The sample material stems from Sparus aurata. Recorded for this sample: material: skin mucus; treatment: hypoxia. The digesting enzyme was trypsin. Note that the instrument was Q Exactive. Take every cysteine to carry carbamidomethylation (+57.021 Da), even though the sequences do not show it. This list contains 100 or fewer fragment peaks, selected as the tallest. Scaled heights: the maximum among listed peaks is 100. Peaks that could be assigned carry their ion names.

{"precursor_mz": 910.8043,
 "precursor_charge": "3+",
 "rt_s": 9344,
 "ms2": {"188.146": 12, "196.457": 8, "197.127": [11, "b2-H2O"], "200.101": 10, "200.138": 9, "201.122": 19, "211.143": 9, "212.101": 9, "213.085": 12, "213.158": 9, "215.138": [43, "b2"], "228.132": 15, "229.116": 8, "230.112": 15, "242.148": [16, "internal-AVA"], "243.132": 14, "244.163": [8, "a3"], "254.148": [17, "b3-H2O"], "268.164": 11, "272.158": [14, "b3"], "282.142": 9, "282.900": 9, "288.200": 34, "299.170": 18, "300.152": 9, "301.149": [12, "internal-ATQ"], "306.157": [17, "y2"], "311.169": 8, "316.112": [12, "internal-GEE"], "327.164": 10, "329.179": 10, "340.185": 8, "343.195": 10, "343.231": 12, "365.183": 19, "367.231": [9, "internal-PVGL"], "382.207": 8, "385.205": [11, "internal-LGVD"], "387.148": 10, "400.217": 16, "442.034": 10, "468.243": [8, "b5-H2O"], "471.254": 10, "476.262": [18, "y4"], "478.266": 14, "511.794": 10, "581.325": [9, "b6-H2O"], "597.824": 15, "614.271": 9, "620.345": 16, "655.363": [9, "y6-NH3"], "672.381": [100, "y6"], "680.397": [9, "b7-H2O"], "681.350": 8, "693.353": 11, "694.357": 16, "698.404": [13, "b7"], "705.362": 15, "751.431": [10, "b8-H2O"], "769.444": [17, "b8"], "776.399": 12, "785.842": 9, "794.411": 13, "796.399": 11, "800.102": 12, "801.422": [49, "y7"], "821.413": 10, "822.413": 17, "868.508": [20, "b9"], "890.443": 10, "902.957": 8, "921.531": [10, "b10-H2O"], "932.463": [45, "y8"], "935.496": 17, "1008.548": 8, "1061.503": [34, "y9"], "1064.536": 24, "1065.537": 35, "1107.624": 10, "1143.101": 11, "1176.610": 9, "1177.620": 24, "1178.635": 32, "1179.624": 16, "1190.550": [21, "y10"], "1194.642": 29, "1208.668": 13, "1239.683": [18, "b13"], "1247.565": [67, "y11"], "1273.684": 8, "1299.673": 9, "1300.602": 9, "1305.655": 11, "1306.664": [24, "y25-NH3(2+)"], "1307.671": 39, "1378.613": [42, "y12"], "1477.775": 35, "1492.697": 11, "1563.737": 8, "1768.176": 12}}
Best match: TLGVDLVAVATQAIMGEEMEPVGLMR
Match probability: 0.99
Molecular formula: C117H200N30O38S3 | Theoretical neutral mass: 2729.3802 Da | Share of listed intensity explained: 42% | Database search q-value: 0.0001 | Protein: Multifunctional protein CAD (CAD, A0A671UBA5) | Residues: 1242-1267 | Protein's organism: Sparus aurata | Neutral mass: 2729.391 Da | Residues the ladder does not order: T1-L2, V4-V7, A10-A13, P21-V22, G23-L24, M25-R26
Another precursor seems to contribute: TLQGLEIELQSQLSMK, charge 2, m/z 909.49; its peaks: 343.195 b3, 365.183 y3, 400.217 b4, 478.266 y4, 693.353 y6, 821.413 y7, 1305.655 y11